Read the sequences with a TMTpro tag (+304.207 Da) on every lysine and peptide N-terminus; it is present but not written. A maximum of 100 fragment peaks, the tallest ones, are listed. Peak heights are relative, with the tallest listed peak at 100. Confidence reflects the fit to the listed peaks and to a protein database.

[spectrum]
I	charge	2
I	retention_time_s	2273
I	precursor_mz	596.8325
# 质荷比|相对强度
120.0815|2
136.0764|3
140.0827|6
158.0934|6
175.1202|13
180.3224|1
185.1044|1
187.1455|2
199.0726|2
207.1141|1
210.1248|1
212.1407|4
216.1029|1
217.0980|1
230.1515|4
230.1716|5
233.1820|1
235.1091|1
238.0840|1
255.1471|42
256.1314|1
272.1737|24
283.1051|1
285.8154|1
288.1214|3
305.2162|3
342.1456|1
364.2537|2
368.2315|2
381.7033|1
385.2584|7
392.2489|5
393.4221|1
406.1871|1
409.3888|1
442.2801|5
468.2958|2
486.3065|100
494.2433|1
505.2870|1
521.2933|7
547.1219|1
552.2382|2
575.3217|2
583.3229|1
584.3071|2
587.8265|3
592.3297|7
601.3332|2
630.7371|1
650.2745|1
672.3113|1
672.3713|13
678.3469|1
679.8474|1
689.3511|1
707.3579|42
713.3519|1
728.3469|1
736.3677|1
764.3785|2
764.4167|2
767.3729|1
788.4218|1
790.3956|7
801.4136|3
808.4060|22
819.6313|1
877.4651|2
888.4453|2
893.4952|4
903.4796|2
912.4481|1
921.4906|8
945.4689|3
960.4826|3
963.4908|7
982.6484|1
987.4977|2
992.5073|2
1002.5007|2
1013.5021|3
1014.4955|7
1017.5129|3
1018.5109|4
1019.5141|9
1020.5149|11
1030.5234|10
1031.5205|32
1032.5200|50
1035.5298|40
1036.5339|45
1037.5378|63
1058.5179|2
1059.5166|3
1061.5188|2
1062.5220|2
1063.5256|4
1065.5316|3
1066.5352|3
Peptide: SEADTLPR
P(correct): 99%
Modifications: only the fixed ones | Chemical formula: C44[13C]7H86N12[15N]2O18 | Monoisotopic mass: 1191.6420 Da | Precursor error: +7.1 ppm | Backbone bonds with an ion: 7 of 7 | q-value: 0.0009 | Source protein: Hepatic and glial cell adhesion molecule (Hepacam, Q640R3) | Position in protein: 293-300 | Species: Mus musculus
Assigned peaks: 158.0934 = y1-NH3; 175.1202 = y1; 255.1471 = y2-NH3; 272.1737 = y2; 288.1214 = internal-ADT; 305.2162 = intact tag; 364.2537 = a1; 368.2315 = y3-NH3; 385.2584 = y3; 392.2489 = b1; 468.2958 = y4-H2O; 486.3065 = y4; 521.2933 = b2; 583.3229 = y5-H2O; 584.3071 = y5-NH3; 587.8265 = parent-H2O²⁺; 592.3297 = b3; 601.3332 = y5; 672.3713 = y6; 689.3511 = b4-H2O; 707.3579 = b4; 790.3956 = b5-H2O; 801.4136 = y7; 808.4060 = b5; 893.4952 = a6; 903.4796 = b6-H2O; 921.4906 = b6

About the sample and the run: The sample derives from Mus musculus. The study examines how protein solubility changes in the mouse hippocampus during aging, profiling soluble and insoluble protein fractions. Samples from different ages and fractions were labelled with 18-plex TMT, pooled, and fractionated by basic pH reverse phase chromatography, so each run holds all conditions. Recorded for this sample: run type: fraction series; material: hippocampus; fraction: 14. For digestion, trypsin was used. The instrument was Orbitrap Exploris 480, and the fragmentation method was HCD.